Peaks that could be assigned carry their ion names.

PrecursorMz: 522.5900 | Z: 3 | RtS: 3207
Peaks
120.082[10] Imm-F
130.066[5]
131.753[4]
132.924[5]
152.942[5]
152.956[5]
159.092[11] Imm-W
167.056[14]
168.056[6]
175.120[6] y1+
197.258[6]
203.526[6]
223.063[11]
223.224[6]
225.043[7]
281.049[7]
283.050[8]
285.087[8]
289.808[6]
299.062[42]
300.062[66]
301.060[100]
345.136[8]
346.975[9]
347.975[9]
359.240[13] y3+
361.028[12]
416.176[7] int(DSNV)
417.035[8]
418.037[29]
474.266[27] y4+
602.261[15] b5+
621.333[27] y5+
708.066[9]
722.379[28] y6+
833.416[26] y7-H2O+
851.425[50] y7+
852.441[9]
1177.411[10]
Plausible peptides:
* WDSNVIETFDIAR, near certain
PTMs: none; Elemental formula: C70H104N18O23; Calculated monoisotopic mass: 1564.7522 Da; Explained intensity: 34%; Bond coverage: 7 of 12; Organism: Homo sapiens; Observed mass: 1564.748 Da

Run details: Organism(s): Homo sapiens. The digestion used trypsin. Fragmentation: HCD.